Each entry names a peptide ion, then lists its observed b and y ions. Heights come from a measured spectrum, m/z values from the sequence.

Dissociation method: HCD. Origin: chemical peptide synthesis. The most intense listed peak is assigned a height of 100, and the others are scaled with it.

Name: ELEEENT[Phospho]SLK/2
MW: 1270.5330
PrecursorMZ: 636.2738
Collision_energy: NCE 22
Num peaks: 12
147.113 28 y1
243.134 45 b2
347.229 13 y3
372.177 17 b3
450.689 10 y7^2
515.210 36 y8^2
528.243 21 y4
571.753 12 y9^2
642.286 61 y5
771.328 63 y6
900.371 100 y7
1029.414 72 y8

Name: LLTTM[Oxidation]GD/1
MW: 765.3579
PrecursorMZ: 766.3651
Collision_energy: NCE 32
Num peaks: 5
227.175 24 b2
328.223 11 b3
338.102 100 y3
439.149 58 y4
540.197 36 y5

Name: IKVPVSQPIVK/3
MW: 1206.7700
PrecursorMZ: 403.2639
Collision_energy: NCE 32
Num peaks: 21
147.113 22 y1
219.657 3 b4^2
228.663 19 y4^2
242.186 18 b2
246.181 51 y2
269.192 2 b5^2
312.708 2 b6^2
341.255 21 b3
359.265 12 y3
425.263 4 b8^2
434.269 9 y8^2
438.307 15 b4
456.318 100 y4
537.376 7 b5
584.377 2 y5
624.408 3 b6
671.409 32 y6
752.466 2 b7
770.477 4 y7
849.519 1 b8
867.530 8 y8

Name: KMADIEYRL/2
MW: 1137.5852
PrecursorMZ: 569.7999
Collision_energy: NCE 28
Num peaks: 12
260.143 8 b2
331.180 5 b3
446.207 9 b4
451.266 19 y3
504.253 5 b8^2
559.291 3 b5
580.309 17 y4
688.333 6 b6
693.393 30 y5
808.420 23 y6
879.457 100 y7
1010.498 88 y8

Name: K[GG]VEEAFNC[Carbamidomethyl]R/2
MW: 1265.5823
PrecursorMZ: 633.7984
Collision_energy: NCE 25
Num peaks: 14
175.119 4 y1
335.150 6 y2
342.214 27 b2
449.193 12 y3
471.256 15 b3
596.261 18 y4
600.299 8 b4
667.298 24 y5
671.336 8 b5
796.341 26 y6
818.404 5 b6
925.383 100 y7
932.447 2 b7
1024.452 12 y8

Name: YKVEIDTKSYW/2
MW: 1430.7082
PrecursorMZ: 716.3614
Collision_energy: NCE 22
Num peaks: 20
205.097 28 y1
292.166 78 b2
368.160 13 y2
391.234 34 b3
455.193 6 y3
520.277 17 b4
583.287 5 y4
614.316 60 b10^2
633.361 23 b5
634.830 19 y10^2
684.335 26 y5
748.388 19 b6
799.362 32 y6
849.435 3 b7
912.446 28 y7
977.530 15 b8
1041.489 47 y8
1064.562 9 b9
1140.557 100 y9
1227.626 24 b10

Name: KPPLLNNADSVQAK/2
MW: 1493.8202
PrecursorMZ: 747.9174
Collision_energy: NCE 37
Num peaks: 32
147.113 38 y1
218.150 55 y2
226.155 37 b2
346.208 24 y3
389.235 2 b7^2
424.753 1 b8^2
436.292 6 b4
445.277 11 y4
482.267 2 b9^2
525.783 4 b10^2
530.275 2 y10^2
532.309 34 y5
549.376 7 b5
635.344 19 y12^2
647.336 13 y6
663.419 2 b6
674.865 3 b13^2
683.870 100 y13^2
718.373 12 y7
777.462 4 b7
832.416 14 y8
848.499 5 b8
946.459 31 y9
963.526 16 b9
1050.558 20 b10
1059.543 24 y10
1149.626 23 b11
1172.627 14 y11
1269.680 47 y12
1277.685 4 b12
1348.722 3 b13
1366.733 9 y13